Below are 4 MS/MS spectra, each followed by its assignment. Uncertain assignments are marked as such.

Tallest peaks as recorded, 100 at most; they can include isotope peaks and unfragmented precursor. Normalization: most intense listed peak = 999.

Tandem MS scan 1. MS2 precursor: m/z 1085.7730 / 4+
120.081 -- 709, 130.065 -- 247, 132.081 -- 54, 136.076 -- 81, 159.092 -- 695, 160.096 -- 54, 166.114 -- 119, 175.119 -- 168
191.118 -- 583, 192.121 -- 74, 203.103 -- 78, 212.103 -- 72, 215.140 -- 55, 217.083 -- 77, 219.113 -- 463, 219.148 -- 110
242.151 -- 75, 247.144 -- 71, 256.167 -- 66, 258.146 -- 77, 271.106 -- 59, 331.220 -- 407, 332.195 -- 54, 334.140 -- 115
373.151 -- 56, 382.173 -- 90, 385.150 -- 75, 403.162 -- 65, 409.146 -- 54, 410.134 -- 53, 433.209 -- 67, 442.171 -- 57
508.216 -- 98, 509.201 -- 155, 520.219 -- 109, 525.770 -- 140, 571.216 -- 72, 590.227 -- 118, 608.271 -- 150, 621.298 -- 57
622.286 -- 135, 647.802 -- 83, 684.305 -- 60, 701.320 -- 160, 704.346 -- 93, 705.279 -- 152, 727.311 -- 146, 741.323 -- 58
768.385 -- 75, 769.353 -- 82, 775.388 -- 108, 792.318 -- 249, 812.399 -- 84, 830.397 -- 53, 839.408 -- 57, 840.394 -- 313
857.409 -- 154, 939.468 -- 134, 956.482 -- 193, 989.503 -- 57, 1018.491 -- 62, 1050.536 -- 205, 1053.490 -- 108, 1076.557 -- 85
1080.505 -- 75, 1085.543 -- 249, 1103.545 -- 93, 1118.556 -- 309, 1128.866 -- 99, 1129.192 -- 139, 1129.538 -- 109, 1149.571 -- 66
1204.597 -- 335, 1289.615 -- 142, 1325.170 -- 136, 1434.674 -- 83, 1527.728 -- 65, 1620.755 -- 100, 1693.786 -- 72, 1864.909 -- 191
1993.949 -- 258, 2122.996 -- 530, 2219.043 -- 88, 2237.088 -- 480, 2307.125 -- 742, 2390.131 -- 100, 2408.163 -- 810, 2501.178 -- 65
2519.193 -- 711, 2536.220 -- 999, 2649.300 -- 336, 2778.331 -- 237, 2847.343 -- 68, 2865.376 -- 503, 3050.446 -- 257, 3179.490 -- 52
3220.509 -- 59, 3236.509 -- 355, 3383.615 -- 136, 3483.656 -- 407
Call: AFINGN[Ammonia-loss]TGVVFGEWSEIQTAIEENQSKIEDYVVENDRR (confidence 35%) / AFIN[Ammonia-loss]GNTGVVFGEWSEIQTAIEENQSKIEDYVVENDRR (confidence 35%)
Ion assignments, taking the likeliest candidate: 120.08 (immonium F); 136.08 (immonium Y); 159.09 (immonium W); 160.10 (immonium W M+1); 166.11 (y2++); 175.12 (y1); 191.12 (a2); 192.12 (a2 M+1); 217.08 (internal SE); 219.11 (b2); 219.15 (internal VF-CO); 242.15 (internal IQ); 247.14 (internal VF); 256.17 (internal GVV); 258.15 (internal TGV); 331.22 (y2); 332.20 (b3); 334.14 (internal FGE); 373.15 (internal GEW); 382.17 (internal INGN[Ammonia-loss]); 385.15 (internal EWS-H2O); 403.16 (internal EWS); 433.21 (internal VFGE); 520.22 (internal FGEW); 525.77 (y8++); 647.80 (y10++); 684.31 (b7-NH3); 701.32 (b7); 704.35 (y11++); 741.32 (b8-NH3); 768.39 (y12++); 839.41 (b9-H2O); 840.39 (b9-NH3); 857.41 (b9); 956.48 (b10); 1050.54 (y8); 1053.49 (y17-NH3++); 1103.55 (b11); 1118.56 (y18++); 1128.87 (y28+++); 1129.19 (y28+++ M+1); 1204.60 (y20++); 1289.62 (b13); 1325.17 (y22++); 1864.91 (y15); 1993.95 (y16); 2123.00 (y17); 2219.04 (y18-NH3); 2307.13 (y19); 2390.13 (y20-H2O); 2408.16 (y20); 2519.19 (y21-NH3); 2536.22 (y21); 2649.30 (y22); 2778.33 (y23); 2847.34 (y24-H2O); 2865.38 (y24); 3220.51 (y27-NH3); 3483.66 (y29)

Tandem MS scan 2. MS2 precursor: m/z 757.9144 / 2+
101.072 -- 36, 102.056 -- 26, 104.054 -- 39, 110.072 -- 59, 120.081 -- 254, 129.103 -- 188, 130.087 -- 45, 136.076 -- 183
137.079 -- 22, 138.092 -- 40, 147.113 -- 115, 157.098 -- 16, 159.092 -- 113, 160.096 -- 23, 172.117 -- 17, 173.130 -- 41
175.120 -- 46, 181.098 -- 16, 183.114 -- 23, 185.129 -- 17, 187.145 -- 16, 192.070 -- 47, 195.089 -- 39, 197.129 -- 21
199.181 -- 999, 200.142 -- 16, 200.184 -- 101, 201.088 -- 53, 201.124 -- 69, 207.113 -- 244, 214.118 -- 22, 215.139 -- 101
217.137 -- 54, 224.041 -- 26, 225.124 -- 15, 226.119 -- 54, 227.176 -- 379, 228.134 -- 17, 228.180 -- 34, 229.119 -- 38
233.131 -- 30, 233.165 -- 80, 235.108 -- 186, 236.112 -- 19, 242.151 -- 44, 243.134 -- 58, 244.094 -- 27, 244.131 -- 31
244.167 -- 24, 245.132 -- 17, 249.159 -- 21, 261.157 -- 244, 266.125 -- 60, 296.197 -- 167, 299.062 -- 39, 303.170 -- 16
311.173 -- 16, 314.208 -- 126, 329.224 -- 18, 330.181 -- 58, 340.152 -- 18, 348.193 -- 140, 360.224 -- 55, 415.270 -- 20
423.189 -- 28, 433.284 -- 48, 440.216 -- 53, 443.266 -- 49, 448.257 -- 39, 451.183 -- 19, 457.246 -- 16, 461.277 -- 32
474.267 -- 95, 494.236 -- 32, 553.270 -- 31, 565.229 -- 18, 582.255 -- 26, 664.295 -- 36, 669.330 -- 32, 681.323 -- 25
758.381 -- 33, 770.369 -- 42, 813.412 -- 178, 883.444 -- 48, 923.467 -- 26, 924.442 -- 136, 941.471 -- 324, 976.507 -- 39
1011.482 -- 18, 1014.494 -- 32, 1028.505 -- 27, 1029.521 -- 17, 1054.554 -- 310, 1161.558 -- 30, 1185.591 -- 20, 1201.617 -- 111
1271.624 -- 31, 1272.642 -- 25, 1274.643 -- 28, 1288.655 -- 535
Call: LISFLQN[Ammonia-loss]ELNVNK (confidence 55%) / LISFLQNELN[Ammonia-loss]VNK (confidence 15%)
Ion assignments, taking the likeliest candidate: 101.07 (immonium Q); 102.06 (immonium E); 120.08 (immonium F); 129.10 (y1-H2O); 130.09 (y1-NH3); 147.11 (y1); 173.13 (internal IS-CO); 183.11 (internal IS-H2O); 199.18 (a2); 200.14 (internal LN-CO); 200.18 (a2 M+1); 201.12 (internal IS); 207.11 (internal SF-CO); 214.12 (internal NV); 215.14 (internal EL-CO); 225.12 (internal EL-H2O); 227.18 (b2); 228.13 (internal LN); 228.18 (b2 M+1); 235.11 (internal SF); 236.11 (internal SF M+1); 242.15 (internal LQ); 243.13 (internal EL); 244.13 (y2-NH3); 261.16 (y2); 296.20 (b3-H2O); 314.21 (b3); 330.18 (internal ISF-H2O); 340.15 (internal N[Ammonia-loss]EL); 348.19 (internal ISF); 360.22 (y3); 433.28 (a4); 443.27 (b4-H2O); 457.25 (y4-NH3); 461.28 (b4); 474.27 (y4); 813.41 (y7); 923.47 (y8-H2O); 924.44 (y8-NH3); 941.47 (y8); 1054.55 (y9); 1201.62 (y10); 1271.62 (y11-NH3); 1288.66 (y11)

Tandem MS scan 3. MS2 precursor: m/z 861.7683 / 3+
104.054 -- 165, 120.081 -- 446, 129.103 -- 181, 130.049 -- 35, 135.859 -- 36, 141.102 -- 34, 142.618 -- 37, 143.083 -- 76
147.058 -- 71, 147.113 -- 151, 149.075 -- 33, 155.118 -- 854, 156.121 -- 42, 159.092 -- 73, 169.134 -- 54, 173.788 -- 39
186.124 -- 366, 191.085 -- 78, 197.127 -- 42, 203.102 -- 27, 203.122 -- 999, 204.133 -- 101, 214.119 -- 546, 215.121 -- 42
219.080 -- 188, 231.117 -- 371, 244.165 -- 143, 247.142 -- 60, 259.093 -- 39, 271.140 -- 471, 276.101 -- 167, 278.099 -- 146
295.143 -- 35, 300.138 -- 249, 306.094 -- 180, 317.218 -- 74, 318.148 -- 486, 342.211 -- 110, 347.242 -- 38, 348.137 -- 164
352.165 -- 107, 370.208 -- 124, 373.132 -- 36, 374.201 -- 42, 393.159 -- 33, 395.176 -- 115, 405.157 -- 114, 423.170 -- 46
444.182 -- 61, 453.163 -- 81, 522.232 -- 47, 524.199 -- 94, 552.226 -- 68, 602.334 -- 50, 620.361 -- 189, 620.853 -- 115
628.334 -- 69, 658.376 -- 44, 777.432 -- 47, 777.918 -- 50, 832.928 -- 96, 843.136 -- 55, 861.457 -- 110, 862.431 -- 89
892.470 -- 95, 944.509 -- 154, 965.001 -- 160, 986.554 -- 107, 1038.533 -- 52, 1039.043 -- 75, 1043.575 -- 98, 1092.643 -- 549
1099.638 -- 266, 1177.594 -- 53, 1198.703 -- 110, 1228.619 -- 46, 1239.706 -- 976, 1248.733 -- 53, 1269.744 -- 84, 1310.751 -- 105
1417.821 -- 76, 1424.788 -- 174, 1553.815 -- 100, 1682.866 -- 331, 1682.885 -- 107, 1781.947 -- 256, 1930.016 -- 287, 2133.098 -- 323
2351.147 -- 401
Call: VMSMGFFVEENAPVVWRGPMLGK via the M+2 peak (confidence 99%)
Modifications: none | From protein: Iron-sulfur cluster carrier protein (salA, P50863) | Organism: Bacillus subtilis | Residues whose order the peaks leave open: V1-M2, P13-V14, W16-R17, G18-M20
Ion assignments: 104.05 (immonium M); 120.08 (immonium F); 129.10 (y1-H2O); 147.11 (y1); 159.09 (immonium W); 169.13 (internal PV-CO); 186.12 (y2-H2O); 191.09 (internal MS-CO); 197.13 (internal PV); 203.12 (a2); 204.13 (y2); 219.08 (internal MS); 231.12 (b2); 247.14 (internal FV); 259.09 (internal EE); 276.10 (internal SMG); 295.14 (internal FF); 300.14 (b3-H2O); 317.22 (y3); 318.15 (b3); 352.17 (internal GFF); 423.17 (internal SMGF); 602.33 (y6); 620.36 (y11++); 777.43 (y14++); 832.93 (y15-H2O++); 944.51 (y8); 965.00 (y17++); 1038.53 (y18++); 1039.04 (y18++ M+1); 1043.58 (y9); 1239.71 (y11); 1310.75 (y12); 1424.79 (y13); 1553.82 (y14); 1682.87 (y15); 1781.95 (y16); 2133.10 (y19); 2351.15 (y21)

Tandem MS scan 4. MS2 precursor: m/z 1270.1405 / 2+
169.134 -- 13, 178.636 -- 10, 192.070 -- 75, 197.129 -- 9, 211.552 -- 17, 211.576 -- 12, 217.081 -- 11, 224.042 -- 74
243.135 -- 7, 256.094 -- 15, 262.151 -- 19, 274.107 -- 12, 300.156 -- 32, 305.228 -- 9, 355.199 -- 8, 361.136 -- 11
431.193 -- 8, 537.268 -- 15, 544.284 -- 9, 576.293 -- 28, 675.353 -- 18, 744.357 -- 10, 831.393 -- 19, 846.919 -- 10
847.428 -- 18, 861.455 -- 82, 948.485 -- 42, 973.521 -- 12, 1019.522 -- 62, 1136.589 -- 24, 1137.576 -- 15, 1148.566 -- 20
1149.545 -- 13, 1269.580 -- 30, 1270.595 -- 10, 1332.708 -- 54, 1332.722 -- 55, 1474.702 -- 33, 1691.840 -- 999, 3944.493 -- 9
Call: unidentified

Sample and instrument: The sample originates from Bacillus subtilis subsp. subtilis str. 168. The peptides come from proteins digested with trypsin. Mass spectrometer used: Q Exactive.